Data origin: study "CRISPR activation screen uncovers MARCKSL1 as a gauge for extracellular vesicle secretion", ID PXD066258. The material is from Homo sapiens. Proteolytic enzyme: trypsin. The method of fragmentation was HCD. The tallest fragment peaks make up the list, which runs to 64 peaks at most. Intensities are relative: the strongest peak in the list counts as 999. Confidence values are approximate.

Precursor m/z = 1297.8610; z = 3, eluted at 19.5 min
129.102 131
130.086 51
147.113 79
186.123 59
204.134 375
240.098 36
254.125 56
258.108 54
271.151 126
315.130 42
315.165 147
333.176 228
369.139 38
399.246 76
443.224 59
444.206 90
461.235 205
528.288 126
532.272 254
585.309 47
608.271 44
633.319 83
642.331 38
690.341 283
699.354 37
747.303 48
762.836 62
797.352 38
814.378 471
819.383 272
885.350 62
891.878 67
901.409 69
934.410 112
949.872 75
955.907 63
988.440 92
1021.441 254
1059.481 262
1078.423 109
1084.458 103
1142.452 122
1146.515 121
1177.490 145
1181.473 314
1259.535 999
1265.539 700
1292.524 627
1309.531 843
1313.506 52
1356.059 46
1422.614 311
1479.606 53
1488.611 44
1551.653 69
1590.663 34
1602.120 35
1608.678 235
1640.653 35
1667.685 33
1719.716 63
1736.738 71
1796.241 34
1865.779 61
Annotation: 147.11 [y1]; 204.13 [y2]; 333.18 [y3]; 461.24 [y4]; 532.27 [y5]; 633.32 [y6]; 690.34 [y7]; 819.38 [y8]; 934.41 [y9]; 1021.44 [y10]; 1181.47 [y11]; 1309.53 [y13]; 1422.61 [y14]; 1551.65 [y15]; 1608.68 [y16]; 1736.74 [y17]; 1865.78 [y18]; 271.15 [b2]; 399.25 [b3]; 528.29 [b4]; 585.31 [b5]; 642.33 [b6]; 699.35 [b7]; 814.38 [b8]; 901.41 [b9]; 988.44 [b10]; 1059.48 [b11]; 1146.52 [b12]; 1313.51 [b13]; 1640.65 [b16]; 885.35 [b17++]; 949.87 [b18++]; 1078.42 [b20++]; 1142.45 [b21++]; 1356.06 [b26++]; 129.10 [y1-H2O]; 130.09 [y1-NH3]; 186.12 [y2-H2O]; 315.17 [y3-H2O]; 443.22 [y4-H2O]; 444.21 [y4-NH3]; 1590.66 [y16-H2O]; 1719.72 [y17-NH3]; 254.13 [b2-NH3]; 797.35 [b8-NH3]; 608.27 [b13-H3PO4++]; 747.30 [b15-H2O++]; 240.10 [int EQ-H2O]; 258.11 [int EQ]; 315.13 [int EQG]
Peptide: NRKEGGGDSSASS[Phospho]PTEEEQEQGEIGAC[Carbamidomethyl]SDEGTAQEGK (confidence 0.95)
PTMs: phosphorylation on S13 and carbamidomethylation on C27; Calculated mass: 3890.5658 Da; Precursor error: -1.2 ppm; Cleavages seen: 32 of 36; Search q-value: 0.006; Protein match: MARCKS-related protein (MARCKSL1, P49006); Location: 108-144; Organism: Homo sapiens